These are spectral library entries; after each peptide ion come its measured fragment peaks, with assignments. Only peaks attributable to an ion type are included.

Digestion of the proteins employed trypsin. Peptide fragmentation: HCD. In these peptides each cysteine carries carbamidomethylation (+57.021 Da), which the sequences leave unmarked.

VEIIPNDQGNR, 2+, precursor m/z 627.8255
'102.0548': 6 (immonium E);
'158.0907': 5 (y1-NH3);
'175.1191': 13 (y1);
'201.1234': 26 (a2);
'229.1178': 100 (b2);
'272.1342': 5 (y2-NH3);
'342.2020': 6 (b3);
'474.2431': 22 (y4);
'800.3615': 35 (y7)
Posterior probability: 99%